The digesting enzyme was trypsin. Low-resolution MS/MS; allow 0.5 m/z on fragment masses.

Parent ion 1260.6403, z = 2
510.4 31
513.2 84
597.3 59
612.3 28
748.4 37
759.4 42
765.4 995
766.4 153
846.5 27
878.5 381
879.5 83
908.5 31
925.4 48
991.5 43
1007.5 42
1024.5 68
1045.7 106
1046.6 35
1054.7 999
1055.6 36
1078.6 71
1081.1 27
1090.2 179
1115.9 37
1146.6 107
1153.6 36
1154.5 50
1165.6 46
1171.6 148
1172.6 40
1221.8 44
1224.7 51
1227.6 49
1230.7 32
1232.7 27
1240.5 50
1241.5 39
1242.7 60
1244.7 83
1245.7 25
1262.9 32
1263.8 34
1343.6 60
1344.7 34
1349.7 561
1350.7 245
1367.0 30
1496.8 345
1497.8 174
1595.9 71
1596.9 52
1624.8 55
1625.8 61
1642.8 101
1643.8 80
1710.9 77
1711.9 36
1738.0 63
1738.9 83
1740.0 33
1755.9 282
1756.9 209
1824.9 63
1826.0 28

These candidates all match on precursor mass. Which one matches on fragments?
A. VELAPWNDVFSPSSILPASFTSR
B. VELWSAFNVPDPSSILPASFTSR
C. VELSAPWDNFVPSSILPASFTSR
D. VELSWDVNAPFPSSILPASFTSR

It is A, VELAPWNDVFSPSSILPASFTSR.

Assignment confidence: almost certain, 99%
Matched peaks:
597.3  y5
748.4  y7-NH3
765.4  y7
766.4  y7 13C
878.5  y8
879.5  y8 13C
908.5  b8-NH3
925.4  b8
991.5  y9
1007.5  b9-NH3
1024.5  b9
1045.7  y19-H2O++
1054.7  y19++
1078.6  y10
1090.2  y20++
1146.6  y21++
1153.6  b10-H2O
1154.5  b10-NH3
1165.6  y11
1171.6  b10
1172.6  b10 13C
1230.7  a11
1240.5  b11-H2O
1244.7  y12-H2O
1349.7  y13
1350.7  y13 13C
1496.8  y14
1497.8  y14 13C
1595.9  y15
1596.9  y15 13C
1624.8  b15-H2O
1625.8  b15-NH3
1642.8  b15
1643.8  b15 13C
1710.9  y16
1711.9  y16 13C
1738.0  b16-H2O
1738.9  b16-NH3
1740.0  b16-NH3 13C
1755.9  b16
1756.9  b16 13C